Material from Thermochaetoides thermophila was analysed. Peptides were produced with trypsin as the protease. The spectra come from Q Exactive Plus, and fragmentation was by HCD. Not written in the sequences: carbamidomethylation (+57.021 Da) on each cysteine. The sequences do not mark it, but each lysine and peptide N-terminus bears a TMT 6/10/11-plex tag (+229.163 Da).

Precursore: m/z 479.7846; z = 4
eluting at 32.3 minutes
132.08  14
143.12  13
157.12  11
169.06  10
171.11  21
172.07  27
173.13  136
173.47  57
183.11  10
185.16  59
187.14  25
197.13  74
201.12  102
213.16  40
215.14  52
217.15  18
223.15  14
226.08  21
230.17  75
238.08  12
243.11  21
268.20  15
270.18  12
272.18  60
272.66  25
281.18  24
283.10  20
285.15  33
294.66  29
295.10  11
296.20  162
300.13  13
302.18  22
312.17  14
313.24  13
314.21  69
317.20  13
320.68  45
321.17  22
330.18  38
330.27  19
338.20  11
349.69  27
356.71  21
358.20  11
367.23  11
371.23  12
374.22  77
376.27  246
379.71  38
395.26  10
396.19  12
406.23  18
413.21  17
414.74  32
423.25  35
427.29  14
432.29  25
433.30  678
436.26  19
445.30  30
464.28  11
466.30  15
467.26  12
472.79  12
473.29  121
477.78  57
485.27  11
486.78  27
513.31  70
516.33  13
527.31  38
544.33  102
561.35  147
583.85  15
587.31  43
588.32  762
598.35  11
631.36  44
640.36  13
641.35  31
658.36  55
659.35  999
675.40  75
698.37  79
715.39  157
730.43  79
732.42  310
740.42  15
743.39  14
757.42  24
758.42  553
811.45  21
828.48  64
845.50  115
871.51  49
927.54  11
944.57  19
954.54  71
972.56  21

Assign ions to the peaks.
659.35: b5, 588.32: b4, 433.30: y2, 758.42: b6, 732.42: y5, 376.27: y1, 296.20: internal-VLT-H2O, 715.39: y5-NH3, 561.35: y3, 173.13: internal-TV-CO, 473.29: b3, 845.50: y6, 201.12: internal-TV, 544.33: y3-NH3, 730.43: a6, 374.22: b2, 230.17: tag ion, 675.40: y4, 197.13: internal-LT-H2O, 954.54: b8-H2O, 314.21: internal-VLT, 828.48: y6-NH3, 185.16: internal-VL-CO, 215.14: internal-LT, 871.51: b7, 631.36: a5, 213.16: internal-VL, 423.25: y6^2, 285.15: internal-LGN, 414.74: y6-NH3^2, 641.35: b5-H2O, 445.30: a3, 172.07: internal-GN, 187.14: internal-LT-CO, 272.66: y3-NH3^2, 281.18: y3^2, 171.11: internal-AV, 972.56: b8, 243.11: internal-NQ, 944.57: y7, 217.15: y2^2, 413.21: internal-LGNQ, 740.42: b6-H2O, 427.29: internal-LTVL, 300.13: internal-GNQ, 143.12: internal-AV-CO, 317.20: b1, 472.79: y7^2, 371.23: internal-TVLG, 270.18: internal-VLG, 358.20: y5-NH3^2, 927.54: y7-NH3, 464.28: y7-NH3^2, 338.20: y4^2, 183.11: internal-TV-H2O

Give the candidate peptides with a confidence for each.
SGVDAVLTVLGNQGK
Est. probability: 99%

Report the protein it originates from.
Peroxiredoxin AHP1 (AHP1, G0S1P8, Chaetomium thermophilum), residues 157 to 171.

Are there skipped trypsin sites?
None.

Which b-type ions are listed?
b1, b2, b3, b4, b5, b6, b7 and b8.

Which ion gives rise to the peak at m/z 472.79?
m/z 472.79 is identified as y7^2, representing the last 7 residues (VLGNQGK), charge 2+.